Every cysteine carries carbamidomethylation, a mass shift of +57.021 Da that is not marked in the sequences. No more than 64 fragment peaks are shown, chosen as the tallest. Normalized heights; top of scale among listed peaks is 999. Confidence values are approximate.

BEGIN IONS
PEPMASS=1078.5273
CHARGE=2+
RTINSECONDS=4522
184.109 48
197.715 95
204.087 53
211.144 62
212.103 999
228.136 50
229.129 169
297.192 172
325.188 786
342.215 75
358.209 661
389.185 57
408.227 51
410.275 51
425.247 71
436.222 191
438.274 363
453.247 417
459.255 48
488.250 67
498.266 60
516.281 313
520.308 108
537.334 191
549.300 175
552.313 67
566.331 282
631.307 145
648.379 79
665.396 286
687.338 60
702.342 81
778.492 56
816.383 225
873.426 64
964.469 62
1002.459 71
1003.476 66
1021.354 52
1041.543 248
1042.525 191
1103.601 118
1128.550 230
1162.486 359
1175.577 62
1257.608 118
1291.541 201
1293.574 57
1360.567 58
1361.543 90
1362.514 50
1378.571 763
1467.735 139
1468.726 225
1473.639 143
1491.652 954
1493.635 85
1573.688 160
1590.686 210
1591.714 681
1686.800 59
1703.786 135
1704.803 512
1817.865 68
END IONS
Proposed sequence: GAPNILVLSECWNADGTPNK (0.99)
Elemental formula: C93H146N26O31S
Monoisotopic mass: 2155.0368 Da
Matched intensity: 64%
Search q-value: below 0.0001
Protein match: Glutamine synthetase (SMACR_06609, A0A8S8ZPY6)
Location: 92-111
Organism: Sordaria macrospora
Order not shown by the fragments: G1-I5, P18-K20
Peaks accounted for: 184.109 [int PN-CO]; 212.103 [int PN]; 228.136 [int NI]; 325.188 [int PNI]; 358.209 [y3]; 436.222 [b5-NH3]; 438.274 [int PNIL]; 453.247 [b5]; 459.255 [y4]; 498.266 [y5-H2O]; 516.281 [y5]; 549.300 [b6-NH3]; 566.331 [b6]; 631.307 [y6]; 648.379 [b7-NH3]; 665.396 [b7]; 702.342 [y7]; 778.492 [b8]; 816.383 [y8]; 1002.459 [y9]; 1162.486 [y10]; 1291.541 [y11]; 1360.567 [y12-H2O]; 1361.543 [y12-NH3]; 1378.571 [y12]; 1473.639 [y13-H2O]; 1491.652 [y13]; 1573.688 [y14-NH3]; 1686.800 [y15-NH3]; 1703.786 [y15]

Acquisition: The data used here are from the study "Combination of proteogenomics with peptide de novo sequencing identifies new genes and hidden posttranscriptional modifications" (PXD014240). The specimen is from Sordaria macrospora. The sample: strain: R19027 (wild type); genotype: wild type; genome: PRJNA391581; material: mycelium; time: 7 days; medium: BMM liquid medium; method: trypsin digestion, pH 8. Proteolytic enzyme: trypsin.